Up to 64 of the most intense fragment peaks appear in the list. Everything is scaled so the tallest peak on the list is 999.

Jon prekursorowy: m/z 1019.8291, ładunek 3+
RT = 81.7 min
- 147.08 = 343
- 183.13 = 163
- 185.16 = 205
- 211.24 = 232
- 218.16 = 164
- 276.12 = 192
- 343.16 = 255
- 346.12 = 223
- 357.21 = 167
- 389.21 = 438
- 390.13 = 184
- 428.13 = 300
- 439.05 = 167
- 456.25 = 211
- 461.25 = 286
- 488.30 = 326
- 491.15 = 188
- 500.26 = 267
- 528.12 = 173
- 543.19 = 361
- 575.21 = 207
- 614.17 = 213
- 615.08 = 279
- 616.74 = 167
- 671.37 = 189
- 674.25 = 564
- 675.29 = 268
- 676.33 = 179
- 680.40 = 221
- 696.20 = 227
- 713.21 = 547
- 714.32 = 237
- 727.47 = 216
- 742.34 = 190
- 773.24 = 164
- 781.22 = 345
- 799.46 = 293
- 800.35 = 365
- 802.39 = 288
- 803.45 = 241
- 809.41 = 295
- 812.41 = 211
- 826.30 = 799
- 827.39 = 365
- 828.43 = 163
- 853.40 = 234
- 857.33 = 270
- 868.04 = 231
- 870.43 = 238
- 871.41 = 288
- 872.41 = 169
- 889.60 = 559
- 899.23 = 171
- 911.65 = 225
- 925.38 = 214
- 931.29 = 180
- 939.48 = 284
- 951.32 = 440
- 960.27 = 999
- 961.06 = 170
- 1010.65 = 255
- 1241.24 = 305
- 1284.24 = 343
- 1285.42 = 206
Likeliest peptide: LPADSENVLVTPSQDDQVEMSQNVDKAK
Estimated confidence: 0.99
Chemical formula: C127H209N35O50S | Monoisotopic mass: 3056.4608 Da | Backbone bonds with an ion: 13 of 27 | Neutral mass: 3056.465 Da
Marked peaks: y1 = 147.08, a2 = 183.13, b2 = 211.24, y2 = 218.16, y3 = 346.12, a5 = 456.25, y4 = 461.25, y10^2 = 575.21, y6 or y18^3 = 674.25, y7 = 802.39, b8 = 826.30, b8 M+1 = 827.39, y15^2 = 868.04, y8-H2O = 871.41, y8 = 889.60, y16^2 = 911.65, b9 = 939.48, y17^2 = 960.27, y18^2 or b19-H2O^2 = 1010.65

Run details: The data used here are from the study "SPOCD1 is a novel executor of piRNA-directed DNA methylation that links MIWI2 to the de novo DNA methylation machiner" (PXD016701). Taxon: Mus musculus. Recorded for this sample: material: foetal testis; time: embryonic day 16.5; genotype: wild type; treatment: benzonase; extract: anti-HA immunoprecipitation. Proteins were subjected to digestion with trypsin. Note that the data were acquired on Orbitrap Fusion Lumos with HCD fragmentation. Low-resolution MS/MS; allow 0.5 m/z on fragment masses.